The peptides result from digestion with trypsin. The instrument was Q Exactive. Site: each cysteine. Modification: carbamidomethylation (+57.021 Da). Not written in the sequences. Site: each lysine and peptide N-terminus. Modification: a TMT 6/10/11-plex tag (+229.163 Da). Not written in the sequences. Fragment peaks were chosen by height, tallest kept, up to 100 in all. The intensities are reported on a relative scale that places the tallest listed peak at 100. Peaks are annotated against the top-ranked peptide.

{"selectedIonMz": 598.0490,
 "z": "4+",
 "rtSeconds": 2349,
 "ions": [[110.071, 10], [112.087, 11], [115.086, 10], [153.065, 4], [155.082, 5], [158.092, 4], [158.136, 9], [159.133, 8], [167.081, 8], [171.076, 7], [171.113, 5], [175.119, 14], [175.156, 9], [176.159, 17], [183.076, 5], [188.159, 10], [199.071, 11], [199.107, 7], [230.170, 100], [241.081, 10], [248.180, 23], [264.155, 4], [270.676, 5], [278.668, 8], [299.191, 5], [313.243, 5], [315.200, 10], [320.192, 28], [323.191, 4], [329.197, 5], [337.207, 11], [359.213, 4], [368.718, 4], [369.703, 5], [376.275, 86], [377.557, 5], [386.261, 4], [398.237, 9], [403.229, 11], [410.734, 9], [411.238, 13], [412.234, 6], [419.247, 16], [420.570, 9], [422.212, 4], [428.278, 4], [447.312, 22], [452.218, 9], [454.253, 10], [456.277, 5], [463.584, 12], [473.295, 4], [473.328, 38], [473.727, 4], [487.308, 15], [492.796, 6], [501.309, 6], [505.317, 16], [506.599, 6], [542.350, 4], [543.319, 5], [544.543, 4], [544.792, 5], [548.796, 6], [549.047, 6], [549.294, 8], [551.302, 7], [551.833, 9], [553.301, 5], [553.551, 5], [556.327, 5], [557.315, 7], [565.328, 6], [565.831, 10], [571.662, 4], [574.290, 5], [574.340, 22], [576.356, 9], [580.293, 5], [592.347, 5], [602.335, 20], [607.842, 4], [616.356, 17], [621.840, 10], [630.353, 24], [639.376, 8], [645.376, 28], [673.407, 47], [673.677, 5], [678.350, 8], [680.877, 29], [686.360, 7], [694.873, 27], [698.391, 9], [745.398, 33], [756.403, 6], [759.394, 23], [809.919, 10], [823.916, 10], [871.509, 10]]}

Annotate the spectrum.
y1 +K = 376.275, y2 +E = 505.317, b4^2 = 501.309, b5^2 +E = 565.831, b5^3 = 377.557, b6^2 +E = 630.353, b6^3 = 420.570, b7^2 +E = 694.873, b7^3 = 463.584, b8^2 +E = 759.394, b8^3 = 506.599, b9^2 +E = 823.916, y2-H2O = 487.308, y3-H3PO4 = 574.340, y4-H3PO4 = 645.376, y4-H3PO4^2 = 323.191, b3-NH3^2 = 428.278, b4-NH3^2 = 492.796, b5-NH3^2 = 557.315, b6-NH3^2 = 621.840, b7-NH3^2 = 686.360, imm R-NH3 = 112.087, intact tag = 230.170

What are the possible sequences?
{"KREEEEEEEAS(+79.97)EK": "99%"}

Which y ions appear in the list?
y1 and y2.

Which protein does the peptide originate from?
Pre-mRNA-splicing factor ATP-dependent RNA helicase DHX16 (DHX16, O60231), residues 131 to 143.

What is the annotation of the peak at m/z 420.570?
Assignment for m/z 420.570: b6^3, i.e. the first 6 residues (KREEEE), charge 3+.

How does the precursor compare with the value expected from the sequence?
From the calculated m/z, 598.0489, an error of +0.1 ppm follows.